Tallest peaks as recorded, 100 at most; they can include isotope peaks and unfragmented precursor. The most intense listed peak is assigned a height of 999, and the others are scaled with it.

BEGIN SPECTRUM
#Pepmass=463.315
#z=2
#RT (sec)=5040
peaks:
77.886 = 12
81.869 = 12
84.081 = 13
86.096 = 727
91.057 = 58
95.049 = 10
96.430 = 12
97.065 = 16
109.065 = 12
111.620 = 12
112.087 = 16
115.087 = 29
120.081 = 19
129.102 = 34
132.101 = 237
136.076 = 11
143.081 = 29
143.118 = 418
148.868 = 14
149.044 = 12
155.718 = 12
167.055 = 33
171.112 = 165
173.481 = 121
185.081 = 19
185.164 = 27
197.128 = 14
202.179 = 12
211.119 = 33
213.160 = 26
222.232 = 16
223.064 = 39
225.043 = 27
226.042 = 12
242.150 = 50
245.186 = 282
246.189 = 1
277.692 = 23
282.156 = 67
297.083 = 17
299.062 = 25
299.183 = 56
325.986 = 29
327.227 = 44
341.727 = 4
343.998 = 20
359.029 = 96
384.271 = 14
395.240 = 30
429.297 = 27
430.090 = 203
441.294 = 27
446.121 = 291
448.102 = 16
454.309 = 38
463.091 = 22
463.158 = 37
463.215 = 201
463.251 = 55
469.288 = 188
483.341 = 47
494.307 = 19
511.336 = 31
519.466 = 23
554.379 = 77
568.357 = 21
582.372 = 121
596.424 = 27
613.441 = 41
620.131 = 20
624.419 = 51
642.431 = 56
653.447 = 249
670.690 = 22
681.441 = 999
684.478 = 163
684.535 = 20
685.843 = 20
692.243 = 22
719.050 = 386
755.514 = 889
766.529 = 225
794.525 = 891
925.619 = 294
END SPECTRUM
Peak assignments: 86.096 immonium L/I, 112.087 immonium R-NH3, 115.087 internal-AA-CO, 132.101 y1, 143.081 internal-AA, 143.118 a2, 171.112 b2, 185.164 internal-LV-CO, 213.160 internal-LV, 242.150 b3, 245.186 y2, 246.189 y2 isotope, 299.183 internal-AAR, 441.294 a5, 454.309 prec-H2O++, 469.288 b5, 554.379 a6, 582.372 b6, 613.441 y5, 653.447 a7, 681.441 b7, 684.478 y6, 755.514 y7, 766.529 a8, 794.525 b8, 925.619 prec
Best hit: GLAARLVLL 99%
Modified residues: none
Elemental formula: C43H80N12O10
Calculated monoisotopic mass: 924.6120 Da
Explained intensity: 71%
Bonds covered: 7 of 8
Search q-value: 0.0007
From protein: GPI-specific phospholipase A2-like PGAP3 (PGAP3, Q96FM1)
Residues: 3-11

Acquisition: Taxonomy: Homo sapiens. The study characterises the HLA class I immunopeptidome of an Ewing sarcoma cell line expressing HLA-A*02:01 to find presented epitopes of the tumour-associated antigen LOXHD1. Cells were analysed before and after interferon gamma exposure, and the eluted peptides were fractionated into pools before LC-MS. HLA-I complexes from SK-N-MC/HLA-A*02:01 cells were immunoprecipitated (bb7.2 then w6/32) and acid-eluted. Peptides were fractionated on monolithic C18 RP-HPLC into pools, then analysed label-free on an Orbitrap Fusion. Conditions of this sample: run type: fraction series; strain: SK-N-MC expressing HLA-A*02:01; material: cells; health: Ewing sarcoma; treatment: untreated; extract: HLA class I peptides (bb7.2 immunoprecipitation); fraction: 6. Which protease was used? None; the peptides were measured undigested. Acquisition was done on Orbitrap Fusion.